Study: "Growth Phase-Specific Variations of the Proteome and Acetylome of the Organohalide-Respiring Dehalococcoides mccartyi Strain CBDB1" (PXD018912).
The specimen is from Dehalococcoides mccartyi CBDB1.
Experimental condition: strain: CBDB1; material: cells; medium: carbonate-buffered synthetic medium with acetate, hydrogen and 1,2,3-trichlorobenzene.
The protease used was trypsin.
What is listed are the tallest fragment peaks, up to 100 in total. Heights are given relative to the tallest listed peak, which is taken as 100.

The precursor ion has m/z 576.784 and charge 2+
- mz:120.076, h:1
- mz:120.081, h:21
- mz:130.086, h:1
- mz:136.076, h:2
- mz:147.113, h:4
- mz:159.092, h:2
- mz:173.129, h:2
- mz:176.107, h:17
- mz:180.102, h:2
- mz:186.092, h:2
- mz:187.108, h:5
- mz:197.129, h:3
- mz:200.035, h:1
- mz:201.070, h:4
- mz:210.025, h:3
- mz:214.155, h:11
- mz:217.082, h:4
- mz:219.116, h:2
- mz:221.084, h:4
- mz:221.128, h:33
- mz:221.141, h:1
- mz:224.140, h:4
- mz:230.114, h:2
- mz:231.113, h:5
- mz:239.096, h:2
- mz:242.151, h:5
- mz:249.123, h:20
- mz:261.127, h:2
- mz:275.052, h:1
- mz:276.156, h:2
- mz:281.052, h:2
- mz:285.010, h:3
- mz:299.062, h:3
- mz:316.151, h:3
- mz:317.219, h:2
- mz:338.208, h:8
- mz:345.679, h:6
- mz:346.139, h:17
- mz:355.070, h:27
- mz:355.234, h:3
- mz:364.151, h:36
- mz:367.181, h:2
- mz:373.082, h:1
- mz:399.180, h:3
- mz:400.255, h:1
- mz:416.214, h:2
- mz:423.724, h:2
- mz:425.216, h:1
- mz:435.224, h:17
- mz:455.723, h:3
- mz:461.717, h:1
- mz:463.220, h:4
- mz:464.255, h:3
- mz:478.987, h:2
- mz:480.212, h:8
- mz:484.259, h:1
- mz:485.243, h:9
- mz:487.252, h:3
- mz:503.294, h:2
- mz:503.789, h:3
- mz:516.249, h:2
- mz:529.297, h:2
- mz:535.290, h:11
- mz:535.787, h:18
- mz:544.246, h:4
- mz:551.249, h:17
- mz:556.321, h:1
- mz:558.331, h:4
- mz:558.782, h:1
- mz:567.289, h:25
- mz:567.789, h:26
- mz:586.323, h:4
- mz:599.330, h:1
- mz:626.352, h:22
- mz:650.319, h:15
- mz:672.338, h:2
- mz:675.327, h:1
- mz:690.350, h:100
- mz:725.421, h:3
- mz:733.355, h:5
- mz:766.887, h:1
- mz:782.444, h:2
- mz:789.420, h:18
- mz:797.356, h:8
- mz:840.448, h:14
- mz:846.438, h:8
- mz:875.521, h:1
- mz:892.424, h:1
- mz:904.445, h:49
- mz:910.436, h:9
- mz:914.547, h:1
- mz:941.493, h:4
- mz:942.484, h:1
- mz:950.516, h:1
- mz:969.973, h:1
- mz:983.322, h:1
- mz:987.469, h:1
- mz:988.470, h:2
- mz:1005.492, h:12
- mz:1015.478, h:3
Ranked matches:
1. FTDVPEM(+15.99)GIK: very strong, 99%
PTMs: oxidation on M7
Explained intensity: 55%
Backbone bonds with an ion: 7 of 9
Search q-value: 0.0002
Taxon: Dehalococcoides mccartyi
Measured neutral mass: 1151.553 Da
Fragment annotation: 147.113 [y1]; 317.219 [y3]; 464.255 [y4]; 690.350 [y6]; 345.679 [y6(2+)]; 789.420 [y7]; 904.445 [y8]; 1005.492 [y9]; 249.123 [b2]; 364.151 [b3]; 463.220 [b4]; 130.086 [y1-NH3]; 400.255 [y4-CH4SO]; 529.297 [y5-CH4SO]; 626.352 [y6-CH4SO]; 672.338 [y6-H2O]; 725.421 [y7-CH4SO]; 840.448 [y8-CH4SO]; 941.493 [y9-CH4SO]; 988.470 [y9-NH3]; 231.113 [b2-H2O]; 346.139 [b3-H2O]; 221.128 [a2]; 435.224 [a4]; 197.129 [internal VP]; 217.082 [internal TD]; 316.151 [internal TDV]; 544.246 [internal PEM(+15.99)GI]; 120.081 [imm. F]
Another precursor seems to contribute: QLLM(+15.99)VAGM(+15.99)EK/2 at m/z 576.29, with 242.151 [b2]; 276.156 [y2]; 355.234 [b3]; 480.212 [y4]; 551.249 [y5]; 650.319 [y6]; 797.356 [y7]; 910.436 [y8]